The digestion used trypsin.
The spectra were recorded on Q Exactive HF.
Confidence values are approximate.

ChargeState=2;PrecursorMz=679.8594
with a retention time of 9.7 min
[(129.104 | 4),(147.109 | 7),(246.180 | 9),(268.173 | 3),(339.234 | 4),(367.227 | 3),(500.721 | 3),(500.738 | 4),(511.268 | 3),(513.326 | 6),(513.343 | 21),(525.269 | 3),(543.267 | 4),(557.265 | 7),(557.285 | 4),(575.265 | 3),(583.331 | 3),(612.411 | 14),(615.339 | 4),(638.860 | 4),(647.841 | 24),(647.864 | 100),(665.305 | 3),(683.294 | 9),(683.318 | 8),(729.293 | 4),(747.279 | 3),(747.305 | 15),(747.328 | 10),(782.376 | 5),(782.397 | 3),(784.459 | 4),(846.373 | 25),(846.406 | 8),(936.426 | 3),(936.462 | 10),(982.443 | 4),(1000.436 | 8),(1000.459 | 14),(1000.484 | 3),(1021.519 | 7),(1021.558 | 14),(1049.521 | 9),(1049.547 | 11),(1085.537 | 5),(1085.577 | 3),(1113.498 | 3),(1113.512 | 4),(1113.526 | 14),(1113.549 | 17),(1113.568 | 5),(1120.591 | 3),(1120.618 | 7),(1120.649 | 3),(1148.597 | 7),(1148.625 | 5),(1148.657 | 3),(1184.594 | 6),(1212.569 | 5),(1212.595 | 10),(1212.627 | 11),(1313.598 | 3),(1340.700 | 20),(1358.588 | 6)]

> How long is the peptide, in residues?
Peptide length = 13 residues.

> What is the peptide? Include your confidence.
#1 EAAM(+15.99)RGDVPGLVK (firm, 99%)

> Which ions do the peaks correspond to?
246.180 → y(2)
513.343 → y(5)
612.411 → y(6)
784.459 → y(8)
615.339 → y(12)^2
575.265 → b(5)
747.305 → b(7)
846.373 → b(8)
1000.459 → b(10)
500.738 → b(10)^2
1113.526 → b(11)
557.265 → b(11)^2
1212.595 → b(12)
129.104 → y(1)-H2O
1212.627 → y(12)-NH3
511.268 → b(5)-CH4SO
683.318 → b(7)-CH4SO
729.293 → b(7)-H2O
936.462 → b(10)-CH4SO
982.443 → b(10)-H2O
1049.547 → b(11)-CH4SO
647.864 → parent-CH4SO^2